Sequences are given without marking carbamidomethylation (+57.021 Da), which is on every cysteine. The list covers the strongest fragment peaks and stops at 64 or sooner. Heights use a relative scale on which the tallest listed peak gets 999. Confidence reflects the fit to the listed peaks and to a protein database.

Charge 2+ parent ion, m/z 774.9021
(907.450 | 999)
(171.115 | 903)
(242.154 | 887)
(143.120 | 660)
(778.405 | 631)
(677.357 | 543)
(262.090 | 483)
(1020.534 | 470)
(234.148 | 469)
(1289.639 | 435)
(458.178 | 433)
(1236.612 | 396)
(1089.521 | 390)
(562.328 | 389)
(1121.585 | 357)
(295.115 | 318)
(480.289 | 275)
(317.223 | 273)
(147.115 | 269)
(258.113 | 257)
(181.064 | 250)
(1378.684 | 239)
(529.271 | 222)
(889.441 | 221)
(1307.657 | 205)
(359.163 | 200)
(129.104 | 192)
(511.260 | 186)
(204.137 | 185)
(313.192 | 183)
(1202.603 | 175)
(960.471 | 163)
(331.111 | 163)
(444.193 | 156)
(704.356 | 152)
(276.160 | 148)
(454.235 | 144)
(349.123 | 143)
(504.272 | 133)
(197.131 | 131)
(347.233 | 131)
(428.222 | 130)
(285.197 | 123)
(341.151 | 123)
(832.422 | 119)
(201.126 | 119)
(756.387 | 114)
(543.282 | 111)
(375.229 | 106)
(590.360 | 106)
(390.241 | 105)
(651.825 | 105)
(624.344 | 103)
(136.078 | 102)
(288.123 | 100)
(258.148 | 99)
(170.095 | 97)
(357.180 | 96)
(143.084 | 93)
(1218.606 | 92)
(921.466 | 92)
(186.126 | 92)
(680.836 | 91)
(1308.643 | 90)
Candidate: AVAADTIETN(+0.98)GSAISK
Assignment confidence: 99%
Mods: deamidation on N10; Molecular formula: C64H109N17O27; Monoisotopic mass: 1547.7679 Da; Backbone bonds with an ion: 12 of 15; Species: Brochothrix thermosphacta; Neutral mass: 1547.790 Da
Ions assigned: 907.450 y9; 171.115 b2; 242.154 b3; 143.120 a2; 778.405 y8; 677.357 y7; 1020.534 y10; 234.148 y2; 1289.639 y13-H2O; 1236.612 y12; 562.328 y6; 1121.585 y11; 147.115 y1; 258.113 int(AAD); 1378.684 y14; 529.271 b6; 889.441 y9-H2O; 1307.657 y13; 359.163 int(AADT); 129.104 y1-H2O; 511.260 b6-H2O; 313.192 b4; 347.233 y3; 428.222 b5; 285.197 a4; 201.126 int(IS); 624.344 b7-H2O; 288.123 int(ADT); 357.180 int(VAAD); 143.084 int(AA); 1218.606 y12-H2O

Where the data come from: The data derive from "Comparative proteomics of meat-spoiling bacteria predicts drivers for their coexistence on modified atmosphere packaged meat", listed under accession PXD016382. Sample details: material: bacterial cells; medium: meat simulation medium; time: exponential growth phase. The sample was digested using trypsin. Spectra from Q Exactive HF-X, fragmentation method HCD.